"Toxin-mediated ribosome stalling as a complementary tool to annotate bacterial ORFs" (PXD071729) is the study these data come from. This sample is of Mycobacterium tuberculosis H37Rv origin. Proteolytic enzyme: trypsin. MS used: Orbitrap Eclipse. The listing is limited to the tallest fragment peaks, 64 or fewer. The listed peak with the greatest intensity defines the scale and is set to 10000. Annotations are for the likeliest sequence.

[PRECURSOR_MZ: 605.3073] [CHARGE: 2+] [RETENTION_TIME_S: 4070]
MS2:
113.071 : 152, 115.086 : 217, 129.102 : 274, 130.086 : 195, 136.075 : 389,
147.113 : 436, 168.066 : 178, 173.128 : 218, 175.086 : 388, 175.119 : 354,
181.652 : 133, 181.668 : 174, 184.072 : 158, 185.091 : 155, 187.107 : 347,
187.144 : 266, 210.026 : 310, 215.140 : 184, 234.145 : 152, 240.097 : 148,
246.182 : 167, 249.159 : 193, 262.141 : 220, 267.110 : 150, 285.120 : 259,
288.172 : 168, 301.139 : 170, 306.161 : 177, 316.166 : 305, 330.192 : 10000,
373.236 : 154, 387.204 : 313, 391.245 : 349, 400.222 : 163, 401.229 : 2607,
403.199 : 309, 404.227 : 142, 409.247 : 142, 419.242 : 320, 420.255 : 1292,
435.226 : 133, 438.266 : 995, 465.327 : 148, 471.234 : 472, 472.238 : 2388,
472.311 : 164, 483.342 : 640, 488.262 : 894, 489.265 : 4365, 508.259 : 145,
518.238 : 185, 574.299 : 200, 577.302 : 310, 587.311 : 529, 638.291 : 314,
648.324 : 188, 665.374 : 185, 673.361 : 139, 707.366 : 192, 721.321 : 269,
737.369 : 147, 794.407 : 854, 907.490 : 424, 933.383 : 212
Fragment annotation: y1-H2O = 129.102 | y1-NH3 = 130.086 | imm Y = 136.075 | y1 = 147.113 | b3-H2O = 184.072 | y2 = 246.182 | b4-H2O = 285.120 | y3 = 409.247 | y6 = 794.407 | y7 = 907.490
Suggested sequence: GGSTLEQQYVK
Match confidence: high
Alternatives: none
Elemental formula: C52H84N14O19 | Calculated mass: 1208.6037 Da | Bonds covered: 5 of 10 | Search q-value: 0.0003 | Neutral mass: 1208.600 Da | Residues whose order the peaks leave open: G1-T4, E6-Q8